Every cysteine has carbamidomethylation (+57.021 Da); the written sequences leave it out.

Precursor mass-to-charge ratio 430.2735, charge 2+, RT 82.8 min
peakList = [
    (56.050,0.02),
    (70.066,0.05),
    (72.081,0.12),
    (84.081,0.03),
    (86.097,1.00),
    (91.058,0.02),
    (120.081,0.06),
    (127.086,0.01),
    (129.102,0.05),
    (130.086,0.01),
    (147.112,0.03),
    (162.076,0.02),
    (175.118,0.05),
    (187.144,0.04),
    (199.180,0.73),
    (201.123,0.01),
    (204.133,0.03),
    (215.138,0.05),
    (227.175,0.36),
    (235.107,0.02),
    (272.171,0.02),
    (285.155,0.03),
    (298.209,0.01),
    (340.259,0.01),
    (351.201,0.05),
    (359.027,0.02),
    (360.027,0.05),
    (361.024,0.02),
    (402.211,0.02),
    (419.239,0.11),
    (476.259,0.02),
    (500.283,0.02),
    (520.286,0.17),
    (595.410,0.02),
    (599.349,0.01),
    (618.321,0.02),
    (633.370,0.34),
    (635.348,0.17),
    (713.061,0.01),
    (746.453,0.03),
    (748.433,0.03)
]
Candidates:
- LLITPFR 0.98
Molecular formula: C42H70N10O9; Error: -0.3 ppm; Matched intensity: 78%; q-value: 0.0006; Protein: Elongator complex protein 1 (CNAG_05713, J9VWF3); Organism: Cryptococcus neoformans; Precursor neutral mass: 858.532 Da; Order not fixed by the main ion series: P5-F6
Explained peaks: Imm-P at 70.066; Imm-L/I at 86.097; Imm-F at 120.081; y1 at 175.118; internal IT-CO at 187.144; a2 at 199.180; internal IT at 215.138; b2 at 227.175; b3 at 340.259; y3-NH3 at 402.211; y3 at 419.239; y4 at 520.286; y5 at 633.370; y6 at 746.453

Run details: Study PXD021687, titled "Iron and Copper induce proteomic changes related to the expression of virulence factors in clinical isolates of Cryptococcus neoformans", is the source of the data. In terms of species, the sample is from Cryptococcus neoformans VNI. Experimental condition: strain: clinical isolate 2807 (VNI); material: cytoplasmic protein extract of yeast cells; medium: minimal medium. Peptides were generated by digestion with trypsin. The instrument was Q Exactive HF.